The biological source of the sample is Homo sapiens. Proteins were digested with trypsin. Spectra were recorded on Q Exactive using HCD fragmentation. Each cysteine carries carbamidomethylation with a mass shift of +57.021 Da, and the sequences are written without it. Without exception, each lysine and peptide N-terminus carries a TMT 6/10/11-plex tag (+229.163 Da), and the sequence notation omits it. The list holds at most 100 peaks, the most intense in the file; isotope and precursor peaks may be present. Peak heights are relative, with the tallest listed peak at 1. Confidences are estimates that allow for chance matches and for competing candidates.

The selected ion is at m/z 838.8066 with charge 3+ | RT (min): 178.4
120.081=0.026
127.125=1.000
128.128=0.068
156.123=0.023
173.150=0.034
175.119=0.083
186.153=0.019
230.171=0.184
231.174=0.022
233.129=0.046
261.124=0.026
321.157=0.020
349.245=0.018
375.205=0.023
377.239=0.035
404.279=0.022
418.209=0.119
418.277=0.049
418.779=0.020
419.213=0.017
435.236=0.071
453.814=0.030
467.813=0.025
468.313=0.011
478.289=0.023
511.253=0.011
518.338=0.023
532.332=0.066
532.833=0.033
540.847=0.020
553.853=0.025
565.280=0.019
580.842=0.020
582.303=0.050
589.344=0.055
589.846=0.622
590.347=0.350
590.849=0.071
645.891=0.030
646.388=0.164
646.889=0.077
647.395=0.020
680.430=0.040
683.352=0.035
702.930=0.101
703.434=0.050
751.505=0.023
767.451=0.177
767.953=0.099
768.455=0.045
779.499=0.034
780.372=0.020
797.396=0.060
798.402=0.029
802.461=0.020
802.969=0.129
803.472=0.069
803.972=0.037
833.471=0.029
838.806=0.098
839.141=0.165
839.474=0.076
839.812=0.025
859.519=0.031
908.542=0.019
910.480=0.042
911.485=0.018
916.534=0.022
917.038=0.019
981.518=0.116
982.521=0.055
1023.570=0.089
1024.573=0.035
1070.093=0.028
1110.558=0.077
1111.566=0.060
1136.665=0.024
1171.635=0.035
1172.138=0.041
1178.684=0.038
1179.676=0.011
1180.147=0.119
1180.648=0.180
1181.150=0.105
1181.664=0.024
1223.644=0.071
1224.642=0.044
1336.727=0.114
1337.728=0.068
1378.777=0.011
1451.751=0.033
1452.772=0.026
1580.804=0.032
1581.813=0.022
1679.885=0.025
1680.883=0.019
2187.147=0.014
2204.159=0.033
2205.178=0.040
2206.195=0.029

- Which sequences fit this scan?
  FTKVEDIIEAINTFPYR
Confidence: near certain
Other possibilities: none

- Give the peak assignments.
  y1 175.119; y3 435.236; y4 582.303; y5 683.352; y6 797.396; y7 910.480; y8 981.518; y9 1110.558; y10 1223.644; y11 1336.727; y12 1451.751; y13 1580.804; b1 377.239; b2 478.289; b3++ 418.277; b4++ 467.813; b5++ 532.332; b6 1178.684; b6++ 589.846; b7++ 646.388; b8++ 702.930; b9++ 767.451; b10++ 802.969; b11++ 859.519; b12++ 916.534; y2-NH3 321.157; y3-NH3 418.209; y4-NH3 565.280; y6-NH3 780.372; b6-H2O++ 580.842; a1 349.245; precursor+++ 838.806; internal PY-CO 233.129; internal PY 261.124; immonium F 120.081; tag ion 230.171; tag reporter 127.125; tag reporter 128.128; tag ion 13C 231.174; b3++ 13C 418.779; y3-NH3 13C 419.213; b4++ 13C 468.313; b5++ 13C 532.833; b6++ 13C 590.347; b6++ 13C2 590.849; b7++ 13C 646.889; b7++ 13C2 647.395; b8++ 13C 703.434; b9++ 13C 767.953; b9++ 13C2 768.455; y6 13C 798.402; b10++ 13C 803.472; b10++ 13C2 803.972; precursor+++ 13C 839.141; precursor+++ 13C2 839.474; precursor+++ 13C3 839.812; y7 13C 911.485; b12++ 13C 917.038; y8 13C 982.521; y9 13C 1111.566; y10 13C 1224.642; y11 13C 1337.728; y13 13C 1581.813

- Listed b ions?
  b1, b2, b3, b4, b5, b6, b7, b8, b9, b10, b11 and b12.

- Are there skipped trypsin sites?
  n = 1; after K3.